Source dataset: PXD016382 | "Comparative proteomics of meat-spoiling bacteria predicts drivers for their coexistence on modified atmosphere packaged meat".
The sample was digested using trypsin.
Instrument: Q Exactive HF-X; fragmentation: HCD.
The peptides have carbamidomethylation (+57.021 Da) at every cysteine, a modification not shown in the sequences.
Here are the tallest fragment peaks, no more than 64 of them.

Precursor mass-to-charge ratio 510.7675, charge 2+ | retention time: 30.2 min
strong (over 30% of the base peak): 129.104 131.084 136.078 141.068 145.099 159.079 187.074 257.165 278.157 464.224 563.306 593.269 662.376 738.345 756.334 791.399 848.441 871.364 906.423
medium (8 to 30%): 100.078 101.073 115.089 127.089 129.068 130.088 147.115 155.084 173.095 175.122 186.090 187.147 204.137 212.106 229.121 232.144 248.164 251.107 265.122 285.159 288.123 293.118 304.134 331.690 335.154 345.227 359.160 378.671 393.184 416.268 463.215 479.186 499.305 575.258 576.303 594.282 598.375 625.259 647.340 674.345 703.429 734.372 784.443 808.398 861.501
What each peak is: 175.122 is y1; 232.144 is y2; 345.227 is y3; 416.268 is y4; 563.306 is y5; 662.376 is y6; 331.690 is y6(2+); 848.441 is y8; 173.095 is b2; 359.160 is b4; 499.305 is y5-CH4SO; 598.375 is y6-CH4SO; 784.443 is y8-CH4SO; 155.084 is b2-H2O; 212.106 is b3-H2O; 145.099 is a2
Assignment: ATGEVM(ox)AIGR, probability 98%
PTMs: oxidation on M6; Calculated monoisotopic mass: 1019.5070 Da; Mass error: +13.2 ppm; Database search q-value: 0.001; Residues whose order the peaks leave open: A1-T2, G3-E4
Likely co-fragmented peptide: AGGVLDM(ox)DTK (2+, m/z 511.75): 129.068 is b2; 147.115 is y1; 186.090 is b3; 248.164 is y2; 285.159 is b4; 625.259 is y5; 738.345 is y6